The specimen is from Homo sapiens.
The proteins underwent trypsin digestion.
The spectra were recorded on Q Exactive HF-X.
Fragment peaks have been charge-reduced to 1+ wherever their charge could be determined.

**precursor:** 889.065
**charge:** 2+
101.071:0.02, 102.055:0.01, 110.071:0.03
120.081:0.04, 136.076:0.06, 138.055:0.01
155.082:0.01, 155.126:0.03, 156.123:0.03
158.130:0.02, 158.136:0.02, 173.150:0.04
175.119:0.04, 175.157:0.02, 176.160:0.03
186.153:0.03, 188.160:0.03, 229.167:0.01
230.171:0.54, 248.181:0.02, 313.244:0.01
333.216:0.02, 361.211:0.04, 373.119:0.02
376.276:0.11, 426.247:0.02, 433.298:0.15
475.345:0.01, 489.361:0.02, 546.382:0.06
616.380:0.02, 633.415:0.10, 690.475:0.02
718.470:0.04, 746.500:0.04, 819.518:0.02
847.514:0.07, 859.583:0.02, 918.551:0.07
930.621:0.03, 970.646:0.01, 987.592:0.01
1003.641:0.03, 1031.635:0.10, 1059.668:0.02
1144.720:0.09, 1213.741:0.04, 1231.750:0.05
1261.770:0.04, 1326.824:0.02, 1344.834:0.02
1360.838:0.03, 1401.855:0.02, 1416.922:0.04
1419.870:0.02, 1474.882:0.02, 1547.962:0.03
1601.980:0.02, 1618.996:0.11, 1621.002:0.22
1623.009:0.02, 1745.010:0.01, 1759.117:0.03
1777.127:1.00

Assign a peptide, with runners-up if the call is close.
(tmt)-MK(tmt)EALLSIGK(tmt)
Match probability: 99%
Runners-up: -

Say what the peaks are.
376.276 = y(1), 433.298 = y(2), 546.382 = y(3), 633.415 = y(4), 746.500 = y(5), 859.583 = y(6), 930.621 = y(7), 1059.668 = y(8), 1416.922 = y(9), 361.211 = b(1), 718.470 = b(2), 847.514 = b(3), 918.551 = b(4), 1031.635 = b(5), 1144.720 = b(6), 1231.750 = b(7), 616.380 = b(7)++, 1344.834 = b(8), 1401.855 = b(9), 1213.741 = b(7)-H2O, 1326.824 = b(8)-H2O, 333.216 = a(1), 690.475 = a(2), 819.518 = a(3), 1003.641 = a(5), 1777.127 = precursor, 102.055 = immonium E, 230.171 = whole tag

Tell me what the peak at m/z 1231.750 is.
m/z 1231.750 is labelled b(7), which refers to the first 7 residues (MKEALLS), charge 1+.

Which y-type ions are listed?
y1, y2, y3, y4, y5, y6, y7, y8 and y9.